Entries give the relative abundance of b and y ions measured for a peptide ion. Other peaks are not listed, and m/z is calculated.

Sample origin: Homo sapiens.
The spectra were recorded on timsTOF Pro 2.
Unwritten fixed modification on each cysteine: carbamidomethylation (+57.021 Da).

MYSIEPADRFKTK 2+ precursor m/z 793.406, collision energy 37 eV
[382.143]=21 [b3]
[624.270]=100 [b5]
[679.425]=70 [y5]
[792.360]=70 [b7]
[794.452]=33 [y6]
[962.542]=68 [y8]
[1091.584]=27 [y9]
[1204.668]=77 [y10]
[1291.700]=98 [y11]
[1338.651]=89 [b11]

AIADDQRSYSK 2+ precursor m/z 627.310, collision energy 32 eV
[486.219]=58 [b5]
[768.400]=47 [y6]
[883.427]=100 [y7]
[998.454]=40 [y8]
[1020.474]=39 [b9]
[1069.491]=32 [y9]
[1107.506]=43 [b10]

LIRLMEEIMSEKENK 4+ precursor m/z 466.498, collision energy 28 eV
[261.156]=35 [y2]
[367.688]=35 [y6^2+]
[383.277]=24 [b3]
[390.198]=32 [y3]
[433.208]=50 [y7^2+]
[489.750]=34 [y8^2+]
[496.361]=100 [b4]
[518.293]=30 [y4]
[554.271]=34 [y9^2+]
[627.401]=43 [b5]
[647.336]=38 [y5]
[734.368]=62 [y6]
[756.444]=19 [b6]
[865.408]=39 [y7]
[875.447]=18 [y14^2+]
[885.486]=37 [b7]
[978.492]=36 [y8]
[998.570]=35 [b8]
[1107.535]=16 [y9]

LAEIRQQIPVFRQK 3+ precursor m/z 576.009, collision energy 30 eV
[314.171]=12 [b3]
[356.211]=15 [b6^2+]
[387.735]=65 [y6^2+]
[420.240]=32 [b7^2+]
[427.255]=9 [b4]
[431.272]=7 [y3]
[444.277]=13 [y7^2+]
[476.782]=19 [b8^2+]
[508.306]=12 [y8^2+]
[578.341]=24 [y4]
[583.356]=7 [b5]
[648.377]=5 [b11^2+]
[650.386]=2 [y10^2+]
[677.409]=21 [y5]
[706.928]=14 [y11^2+]
[711.415]=7 [b6]
[726.428]=11 [b12^2+]
[771.449]=37 [y12^2+]
[774.462]=100 [y6]
[806.968]=50 [y13^2+]
[839.473]=29 [b7]
[887.546]=5 [y7]
[952.557]=26 [b8]
[1015.605]=7 [y8]
[1143.663]=9 [y9]
[1148.679]=6 [b10]

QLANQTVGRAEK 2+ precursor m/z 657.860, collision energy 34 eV
[313.187]=78 [b3]
[503.294]=75 [y4]
[560.315]=80 [y5]
[656.336]=69 [b6]
[659.383]=95 [y6]
[760.431]=100 [y7]
[1002.533]=84 [y9]
[1073.570]=31 [y10]
[1168.607]=44 [b11]
[1186.654]=63 [y11]

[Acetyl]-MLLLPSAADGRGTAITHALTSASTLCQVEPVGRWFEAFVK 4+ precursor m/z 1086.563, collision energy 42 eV
[400.226]=100 [b3]
[513.311]=70 [b4]
[610.363]=52 [b5]
[768.432]=16 [b7]
[839.470]=44 [b8]
[926.477]=16 [y7]
[954.496]=96 [b9]
[966.522]=62 [b19^2+]
[1011.518]=95 [b10]
[1060.562]=77 [b21^2+]
[1156.081]=62 [y20^2+]
[1206.604]=63 [y21^2+]

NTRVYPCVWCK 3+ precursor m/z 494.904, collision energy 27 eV
[307.143]=100 [y2]
[372.199]=31 [b3]
[425.191]=40 [y6^2+]
[471.267]=42 [b4]
[493.223]=34 [y3]
[588.785]=35 [b9^2+]
[592.291]=26 [y4]
[634.331]=64 [b5]
[684.831]=44 [y10^2+]
[731.383]=31 [b6]
[752.322]=32 [y5]
[849.375]=39 [y6]
[891.414]=44 [b7]

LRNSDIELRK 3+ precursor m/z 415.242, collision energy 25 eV
[293.651]=57 [b5^2+]
[303.214]=38 [y2]
[329.716]=53 [y5^2+]
[384.235]=27 [b3]
[414.714]=59 [b7^2+]
[416.298]=100 [y3]
[430.745]=10 [y7^2+]
[471.256]=8 [b8^2+]
[471.267]=47 [b4]
[545.341]=49 [y4]
[549.307]=51 [b9^2+]
[565.817]=59 [y9^2+]
[586.294]=78 [b5]
[658.425]=40 [y5]
[699.378]=45 [b6]
[773.452]=3 [y6]